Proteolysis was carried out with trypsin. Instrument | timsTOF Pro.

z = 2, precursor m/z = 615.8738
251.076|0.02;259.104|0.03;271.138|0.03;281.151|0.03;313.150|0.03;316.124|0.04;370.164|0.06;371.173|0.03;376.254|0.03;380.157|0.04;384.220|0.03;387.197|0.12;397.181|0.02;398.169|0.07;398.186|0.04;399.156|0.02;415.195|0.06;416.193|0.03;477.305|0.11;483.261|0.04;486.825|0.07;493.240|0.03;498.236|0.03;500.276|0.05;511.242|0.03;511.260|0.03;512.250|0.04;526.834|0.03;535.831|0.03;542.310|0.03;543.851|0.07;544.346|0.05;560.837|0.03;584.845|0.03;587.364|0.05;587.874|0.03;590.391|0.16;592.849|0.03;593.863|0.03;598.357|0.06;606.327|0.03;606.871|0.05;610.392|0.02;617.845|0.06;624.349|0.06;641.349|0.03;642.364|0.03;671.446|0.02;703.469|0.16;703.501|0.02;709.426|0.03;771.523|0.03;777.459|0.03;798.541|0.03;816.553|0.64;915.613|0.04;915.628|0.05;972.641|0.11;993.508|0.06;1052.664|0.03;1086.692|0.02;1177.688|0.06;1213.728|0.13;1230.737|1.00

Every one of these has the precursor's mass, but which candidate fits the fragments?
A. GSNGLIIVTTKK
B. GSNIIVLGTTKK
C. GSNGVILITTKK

Option: C; peptide: GSNGVILITTKK. Matched b and y ion counts: 10 for A, 8 for B and 15 for C.

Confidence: 99%
Peak identities:
y3 376.254
y4 477.305
y5 590.391
y6 703.469
y7 816.553
y8 915.628
y9 972.641
y9++ 486.825
y10 1086.692
y10++ 543.851
y11++ 587.364
b3 259.104
b4 316.124
b5 415.195
b7 641.349
y7-H2O 798.541
b5-H2O 397.181
b5-NH3 398.169
b6-NH3 511.242
a5 387.197
p-H2O++ 606.871
p 1230.737
internal-NGV 271.138